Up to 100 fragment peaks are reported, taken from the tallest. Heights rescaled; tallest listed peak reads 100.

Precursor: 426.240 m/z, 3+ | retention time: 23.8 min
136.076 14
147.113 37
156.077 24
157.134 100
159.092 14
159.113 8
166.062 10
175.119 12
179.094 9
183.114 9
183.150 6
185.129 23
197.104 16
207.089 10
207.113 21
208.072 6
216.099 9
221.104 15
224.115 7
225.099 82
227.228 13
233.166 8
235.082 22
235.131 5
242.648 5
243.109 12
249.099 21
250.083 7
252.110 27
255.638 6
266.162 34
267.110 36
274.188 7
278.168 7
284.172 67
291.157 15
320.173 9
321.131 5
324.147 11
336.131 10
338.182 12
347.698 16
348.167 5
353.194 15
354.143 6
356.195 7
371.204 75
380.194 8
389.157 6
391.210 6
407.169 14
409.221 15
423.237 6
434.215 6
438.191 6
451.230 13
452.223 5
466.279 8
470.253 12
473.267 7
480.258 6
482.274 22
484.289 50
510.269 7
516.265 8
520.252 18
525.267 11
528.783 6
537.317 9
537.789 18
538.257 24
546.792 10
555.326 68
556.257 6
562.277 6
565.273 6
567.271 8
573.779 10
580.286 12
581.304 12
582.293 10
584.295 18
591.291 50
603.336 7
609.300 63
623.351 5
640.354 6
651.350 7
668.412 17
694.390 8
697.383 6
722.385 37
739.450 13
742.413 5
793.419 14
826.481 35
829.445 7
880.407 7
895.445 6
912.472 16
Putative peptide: ALEHSALAISHK
Certainty: very high, 99%
Alternatives: none close
Molecular formula: C56H93N17O17
Bonds covered: 11 of 11
Matched peaks: 147.11 -> y1; 157.13 -> a2; 185.13 -> b2; 197.10 -> int(HS-CO); 207.09 -> int(HS-H2O); 225.10 -> int(HS); 242.65 -> y4++; 249.10 -> int(EH-H2O); 266.16 -> y2-H2O; 267.11 -> int(EH); 278.17 -> y5++; 284.17 -> y2; 320.17 -> int(ISH-H2O); 336.13 -> int(EHS-H2O); 338.18 -> int(ISH); 353.19 -> y3-H2O; 354.14 -> int(EHS); 371.20 -> y3; 380.19 -> int(LEH); 409.22 -> int(HSAL); 423.24 -> a4; 451.23 -> b4; 466.28 -> y4-H2O; 473.27 -> y9-H2O++; 482.27 -> y9++; 484.29 -> y4; 520.25 -> b5-H2O; 537.32 -> y5-H2O; 537.79 -> y10-H2O++; 546.79 -> y10++; 555.33 -> y5; 581.30 -> a6; 591.29 -> b6-H2O; 603.34 -> y11++; 609.30 -> b6; 668.41 -> y6; 694.39 -> a7; 722.39 -> b7; 739.45 -> y7; 793.42 -> b8; 826.48 -> y8

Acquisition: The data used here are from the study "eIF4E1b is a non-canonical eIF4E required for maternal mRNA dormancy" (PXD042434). The sample is from Danio rerio. Protein digestion was performed with trypsin. These are HCD spectra.